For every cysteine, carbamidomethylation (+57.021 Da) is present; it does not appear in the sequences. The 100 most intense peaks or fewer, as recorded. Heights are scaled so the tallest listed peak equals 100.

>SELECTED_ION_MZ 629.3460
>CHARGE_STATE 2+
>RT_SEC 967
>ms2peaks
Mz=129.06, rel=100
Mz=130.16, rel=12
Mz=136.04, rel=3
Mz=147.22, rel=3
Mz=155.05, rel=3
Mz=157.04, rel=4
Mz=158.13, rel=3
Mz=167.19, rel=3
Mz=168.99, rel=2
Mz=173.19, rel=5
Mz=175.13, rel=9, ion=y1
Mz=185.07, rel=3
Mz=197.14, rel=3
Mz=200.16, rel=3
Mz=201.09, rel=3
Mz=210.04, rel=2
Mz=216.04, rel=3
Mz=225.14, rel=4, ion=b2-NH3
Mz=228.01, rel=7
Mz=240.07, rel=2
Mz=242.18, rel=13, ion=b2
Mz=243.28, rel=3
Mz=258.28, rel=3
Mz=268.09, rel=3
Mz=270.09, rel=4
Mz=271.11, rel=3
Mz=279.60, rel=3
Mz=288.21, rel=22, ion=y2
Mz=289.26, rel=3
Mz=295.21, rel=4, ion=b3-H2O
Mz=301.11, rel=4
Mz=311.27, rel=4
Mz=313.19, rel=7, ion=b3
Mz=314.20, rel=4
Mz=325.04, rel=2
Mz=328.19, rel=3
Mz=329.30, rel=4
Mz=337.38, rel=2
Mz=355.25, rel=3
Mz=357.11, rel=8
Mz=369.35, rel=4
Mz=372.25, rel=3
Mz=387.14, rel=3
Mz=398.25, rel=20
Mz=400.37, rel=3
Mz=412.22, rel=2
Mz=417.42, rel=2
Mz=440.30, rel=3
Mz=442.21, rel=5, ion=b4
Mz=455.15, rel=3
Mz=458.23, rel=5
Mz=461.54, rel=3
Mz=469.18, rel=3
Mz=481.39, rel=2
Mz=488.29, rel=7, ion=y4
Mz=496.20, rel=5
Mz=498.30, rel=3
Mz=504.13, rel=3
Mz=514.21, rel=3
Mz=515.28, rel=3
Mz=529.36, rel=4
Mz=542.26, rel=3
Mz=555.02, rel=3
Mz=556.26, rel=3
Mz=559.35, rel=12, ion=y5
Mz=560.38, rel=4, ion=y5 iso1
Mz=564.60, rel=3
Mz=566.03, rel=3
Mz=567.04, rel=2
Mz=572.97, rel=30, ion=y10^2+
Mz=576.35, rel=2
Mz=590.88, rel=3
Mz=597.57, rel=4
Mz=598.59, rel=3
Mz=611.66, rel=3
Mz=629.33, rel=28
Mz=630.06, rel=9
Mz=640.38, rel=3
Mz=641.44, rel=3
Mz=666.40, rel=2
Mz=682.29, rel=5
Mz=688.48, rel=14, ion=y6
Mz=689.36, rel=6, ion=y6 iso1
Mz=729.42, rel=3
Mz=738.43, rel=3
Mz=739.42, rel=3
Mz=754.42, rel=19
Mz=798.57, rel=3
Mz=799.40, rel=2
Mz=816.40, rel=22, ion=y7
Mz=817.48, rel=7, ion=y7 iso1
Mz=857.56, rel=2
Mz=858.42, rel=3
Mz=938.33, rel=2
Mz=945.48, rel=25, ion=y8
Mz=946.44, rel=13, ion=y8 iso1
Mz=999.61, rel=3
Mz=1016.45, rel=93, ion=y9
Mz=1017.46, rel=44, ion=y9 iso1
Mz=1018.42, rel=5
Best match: LKAEQEAAELR
P(correct): 0.99
Modified residues: none
Molecular formula: C53H92N16O19
Calculated mass: 1256.6725 Da
Intensity explained: 44%
Bonds covered: 9 of 10
Measured neutral mass: 1256.677 Da
Order not fixed by the main ion series: A8-E9

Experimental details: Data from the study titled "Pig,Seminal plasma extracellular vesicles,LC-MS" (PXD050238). The material is from Sus scrofa domesticus. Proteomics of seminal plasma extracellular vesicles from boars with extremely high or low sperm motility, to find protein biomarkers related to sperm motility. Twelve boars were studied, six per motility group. The sample: strain: Yorkshire; material: seminal plasma extracellular vesicles; extract: ultracentrifugation-isolated vesicles, urea lysis, FASP trypsin digest. The digesting enzyme was trypsin. For these measurements the instrument was Orbitrap Fusion and fragmentation was done by HCD. Fragment masses are of low resolution, good to about 0.5 m/z.